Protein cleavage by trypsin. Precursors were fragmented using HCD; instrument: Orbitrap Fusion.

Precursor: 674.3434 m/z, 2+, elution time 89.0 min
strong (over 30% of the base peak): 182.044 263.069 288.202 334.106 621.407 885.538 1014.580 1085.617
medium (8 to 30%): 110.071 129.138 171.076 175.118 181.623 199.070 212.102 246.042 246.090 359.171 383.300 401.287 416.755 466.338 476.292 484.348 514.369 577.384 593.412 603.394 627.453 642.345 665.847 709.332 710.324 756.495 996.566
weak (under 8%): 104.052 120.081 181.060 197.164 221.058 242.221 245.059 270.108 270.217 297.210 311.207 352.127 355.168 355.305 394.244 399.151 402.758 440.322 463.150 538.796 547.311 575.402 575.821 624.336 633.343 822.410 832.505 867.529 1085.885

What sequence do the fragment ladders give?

With m/z 674.3434 and charge 2+, the precursor has a neutral mass of 1346.672 Da.

We read the y series from the C-terminus, starting from water plus a proton (19.018):
y1 175.118: +156.100 = R
y2 288.202: +113.084 = L/I
y3 401.287: +113.085 = L/I
y4 514.369: +113.082 = L/I
y5 627.453: +113.084 = L/I
y6 756.495: +129.042 = E
y7 885.538: +129.043 = E
y8 1014.580: +129.042 = E
y9 1085.617: +71.037 = A
Last y ion to whole peptide (MH+): 262.06 = a gap consistent with D + M(+15.99), or M + M

The b ladder begins at 1.007 (a proton) and is read from the N-terminus:
b2 263.069: +262.062 = a gap consistent with D + M(+15.99), or M + M
b3 334.106: +71.037 = A
b4 463.150: +129.044 = E

What the steps support is [262.062 Da]AEEELLLLR; they leave the rest open. Leu and Ile weigh the same, so both are written L.

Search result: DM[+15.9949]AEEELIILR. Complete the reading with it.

262.062 = DM[+15.9949] (calculated 262.062)
Its calculated mass is 1346.675 Da, and the precursor gives 1346.672.

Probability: 99%
What each peak is: y9 (1085.617), y7 (885.538), b2 (263.069), y8 (1014.580), y2 (288.202), b3 (334.106), y6 (756.495), y3 (401.287), y5 (627.453), y1 (175.118), y4 (514.369), b2-CH4SO (199.070), precursor-CH4SO^2 (642.345), y8-H2O (996.566), b3-CH4SO (270.108), y7-H2O (867.529), Imm-M (104.052), b2-H2O (245.059), b4-CH4SO (399.151), b4 (463.150)